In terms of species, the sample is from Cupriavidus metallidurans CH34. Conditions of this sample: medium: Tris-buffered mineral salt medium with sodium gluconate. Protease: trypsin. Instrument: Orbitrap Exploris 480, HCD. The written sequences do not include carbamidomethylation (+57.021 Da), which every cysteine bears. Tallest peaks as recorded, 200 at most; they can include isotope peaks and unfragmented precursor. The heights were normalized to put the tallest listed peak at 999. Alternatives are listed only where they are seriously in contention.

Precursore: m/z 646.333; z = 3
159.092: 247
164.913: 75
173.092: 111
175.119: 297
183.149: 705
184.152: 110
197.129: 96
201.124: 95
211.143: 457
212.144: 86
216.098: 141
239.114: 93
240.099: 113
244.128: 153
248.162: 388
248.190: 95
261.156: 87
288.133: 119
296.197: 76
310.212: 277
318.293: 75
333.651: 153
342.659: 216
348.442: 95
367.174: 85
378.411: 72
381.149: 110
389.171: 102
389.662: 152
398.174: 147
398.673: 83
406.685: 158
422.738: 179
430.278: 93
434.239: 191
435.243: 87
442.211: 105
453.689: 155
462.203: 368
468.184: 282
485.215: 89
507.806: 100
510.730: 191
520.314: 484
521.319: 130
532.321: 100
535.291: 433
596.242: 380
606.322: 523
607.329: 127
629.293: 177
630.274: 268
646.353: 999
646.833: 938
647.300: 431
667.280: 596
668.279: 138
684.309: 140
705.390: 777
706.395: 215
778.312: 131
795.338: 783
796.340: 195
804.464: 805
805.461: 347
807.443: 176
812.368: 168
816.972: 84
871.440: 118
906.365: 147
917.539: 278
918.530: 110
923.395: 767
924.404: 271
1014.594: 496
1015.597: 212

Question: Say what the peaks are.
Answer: 248.16 is y2, 434.24 is y3, 535.29 is y4, 606.32 is y5, 705.39 is y6, 804.46 is y7, 917.54 is y8, 1014.59 is y9, 507.81 is y9^2+, 216.10 is b2, 468.18 is b4, 596.24 is b5, 667.28 is b6, 795.34 is b7, 398.17 is b7^2+, 923.40 is b8, 462.20 is b8^2+, 510.73 is b9^2+, 778.31 is b7-NH3, 389.17 is b7-H2O^2+, 389.66 is b7-NH3^2+, 906.37 is b8-NH3, 453.69 is b8-NH3^2+, 173.09 is AT internal, 183.15 is PL-CO internal, 211.14 is PL internal, 288.13 is TW internal, 310.21 is PLV internal, 381.15 is DHQ internal, 159.09 is Imm-W, 184.15 is PL-CO internal M+1, 212.14 is PL internal M+1, 398.67 is b7^2+ M+1, 435.24 is y3 M+1, 607.33 is y5 M+1, 668.28 is b6 M+1, 706.40 is y6 M+1, 796.34 is b7 M+1, 805.46 is y7 M+1, 924.40 is b8 M+1, 1015.60 is y9 M+1

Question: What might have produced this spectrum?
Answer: NTDHQAQQPLVVATWTK (very strong, 99%)

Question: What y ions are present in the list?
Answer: y2, y3, y4, y5, y6, y7, y8 and y9.